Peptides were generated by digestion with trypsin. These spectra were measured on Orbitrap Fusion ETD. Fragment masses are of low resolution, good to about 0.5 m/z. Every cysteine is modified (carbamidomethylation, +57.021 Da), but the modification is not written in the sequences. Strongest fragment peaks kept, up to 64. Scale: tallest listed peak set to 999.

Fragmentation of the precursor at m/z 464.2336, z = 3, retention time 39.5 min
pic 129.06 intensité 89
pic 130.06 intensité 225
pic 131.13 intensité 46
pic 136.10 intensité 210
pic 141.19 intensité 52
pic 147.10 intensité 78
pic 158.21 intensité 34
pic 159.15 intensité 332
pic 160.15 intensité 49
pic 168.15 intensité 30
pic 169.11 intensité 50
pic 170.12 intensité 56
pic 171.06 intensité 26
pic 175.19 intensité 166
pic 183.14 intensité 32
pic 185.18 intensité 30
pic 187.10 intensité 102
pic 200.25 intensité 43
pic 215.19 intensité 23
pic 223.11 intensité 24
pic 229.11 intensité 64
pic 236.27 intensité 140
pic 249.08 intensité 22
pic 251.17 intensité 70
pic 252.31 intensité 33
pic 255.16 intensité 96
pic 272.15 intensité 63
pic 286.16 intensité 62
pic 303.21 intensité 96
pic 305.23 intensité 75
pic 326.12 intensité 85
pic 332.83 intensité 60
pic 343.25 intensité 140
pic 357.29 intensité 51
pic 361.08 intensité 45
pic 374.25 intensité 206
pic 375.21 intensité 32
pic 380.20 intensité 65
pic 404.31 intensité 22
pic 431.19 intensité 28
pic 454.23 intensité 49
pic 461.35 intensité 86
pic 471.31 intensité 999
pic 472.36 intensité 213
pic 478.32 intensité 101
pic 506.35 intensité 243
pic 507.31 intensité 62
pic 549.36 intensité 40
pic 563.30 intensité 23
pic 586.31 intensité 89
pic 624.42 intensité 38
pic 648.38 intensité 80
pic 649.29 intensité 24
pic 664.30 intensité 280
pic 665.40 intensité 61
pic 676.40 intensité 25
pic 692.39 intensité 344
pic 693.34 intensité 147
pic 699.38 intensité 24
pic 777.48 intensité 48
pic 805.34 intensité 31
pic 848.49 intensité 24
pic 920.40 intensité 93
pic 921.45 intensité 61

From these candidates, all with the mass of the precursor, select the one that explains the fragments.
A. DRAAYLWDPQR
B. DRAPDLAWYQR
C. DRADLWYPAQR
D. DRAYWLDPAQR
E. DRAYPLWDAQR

DRAYWLDPAQR, labeled D. Per candidate, the matched b and y ions number 6 for A, 5 for B, 11 for C, 14 for D and 7 for E.

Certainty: firm, 99%
Peak identities: y4+ 471.31, b5+ 692.39, Imm-W 159.15, b4+ 506.35, y4+ 13C 472.36, Imm-Y 136.10, y3+ 374.25, y1+ 175.19, b5+ 13C 693.34, y4++ 236.27, b3+ 343.25, a4+ 478.32, y2+ 303.21, b2-NH3+ 255.16, b7+ 920.40, y5+ 586.31, b3-NH3+ 326.12, b2+ 272.15, b4+ 13C 507.31, y2-NH3+ 286.16, b7+ 13C 921.45, y3+ 13C 375.21, b6+ 805.34, y6+ 699.38